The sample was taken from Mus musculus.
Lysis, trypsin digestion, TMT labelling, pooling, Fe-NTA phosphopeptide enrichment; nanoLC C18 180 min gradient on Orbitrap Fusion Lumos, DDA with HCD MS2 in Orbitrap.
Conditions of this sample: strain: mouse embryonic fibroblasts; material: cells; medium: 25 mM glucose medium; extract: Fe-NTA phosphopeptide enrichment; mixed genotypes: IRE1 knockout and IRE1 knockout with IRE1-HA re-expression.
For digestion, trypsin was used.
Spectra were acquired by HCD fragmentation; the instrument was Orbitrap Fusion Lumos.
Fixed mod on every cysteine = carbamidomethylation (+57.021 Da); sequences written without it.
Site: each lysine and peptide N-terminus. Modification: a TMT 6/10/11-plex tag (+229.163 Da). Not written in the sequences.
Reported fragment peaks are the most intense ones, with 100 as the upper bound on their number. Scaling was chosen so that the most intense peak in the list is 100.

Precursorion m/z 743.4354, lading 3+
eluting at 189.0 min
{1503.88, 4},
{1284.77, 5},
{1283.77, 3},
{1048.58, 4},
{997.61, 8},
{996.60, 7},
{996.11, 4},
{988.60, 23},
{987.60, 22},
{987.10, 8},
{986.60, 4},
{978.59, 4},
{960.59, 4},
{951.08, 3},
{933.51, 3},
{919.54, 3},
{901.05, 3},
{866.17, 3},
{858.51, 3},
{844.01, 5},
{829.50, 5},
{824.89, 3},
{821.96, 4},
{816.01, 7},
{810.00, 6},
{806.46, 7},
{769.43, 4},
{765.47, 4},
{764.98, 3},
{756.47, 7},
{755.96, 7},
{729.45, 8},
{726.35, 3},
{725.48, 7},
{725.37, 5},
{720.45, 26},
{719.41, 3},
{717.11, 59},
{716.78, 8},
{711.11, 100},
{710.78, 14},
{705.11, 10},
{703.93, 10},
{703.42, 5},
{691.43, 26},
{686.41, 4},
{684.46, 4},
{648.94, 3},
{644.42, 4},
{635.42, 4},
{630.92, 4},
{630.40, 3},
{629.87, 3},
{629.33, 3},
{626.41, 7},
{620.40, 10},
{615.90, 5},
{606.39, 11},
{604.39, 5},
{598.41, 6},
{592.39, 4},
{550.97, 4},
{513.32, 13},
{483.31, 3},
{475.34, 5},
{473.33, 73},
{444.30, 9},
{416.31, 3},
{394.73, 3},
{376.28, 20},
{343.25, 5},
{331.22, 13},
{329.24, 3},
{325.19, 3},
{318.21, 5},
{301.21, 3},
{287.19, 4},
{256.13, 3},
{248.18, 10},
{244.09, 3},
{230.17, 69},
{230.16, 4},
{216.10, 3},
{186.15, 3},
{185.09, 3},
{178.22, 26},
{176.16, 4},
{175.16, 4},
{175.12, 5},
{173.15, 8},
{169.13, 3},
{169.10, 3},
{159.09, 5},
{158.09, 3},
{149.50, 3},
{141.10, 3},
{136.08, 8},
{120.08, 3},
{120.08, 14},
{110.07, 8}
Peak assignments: y1 +K 376.28, y2 +P 473.33, y3 +F 620.40, y4 +A 691.43, y5 +D 806.46, y6 +L 919.54, y7 +E 1048.58, y8++ +K 703.42, b1 +T 331.22, b2 +L 444.30, b9++ 769.43, y5-H2O++ 394.73, y11-H3PO4++ 844.01, b3-H3PO4 513.32, b4-H3PO4 626.41, b5-H3PO4 725.48, b7-H3PO4++ 606.39, b9-H3PO4++ 720.45, b10-H3PO4++ 755.96, b11-H3PO4++ 829.50, a2 416.31, precursor-H3PO4+++ 710.78, imm. F 120.08, cleaved tag 230.17, b10-H3PO4++ isotope 756.47
Leading candidate: TLS(+79.97)LVKELDAFPK, very high, 99%
Formula: C92[13C]12H174N18[15N]3O29P | Calculated monoisotopic mass: 2227.2838 Da | Precursor error: +0.3 ppm | Explained intensity: 40% | Bonds covered: 10 of 12 | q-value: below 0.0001 | Protein's organism: Mus musculus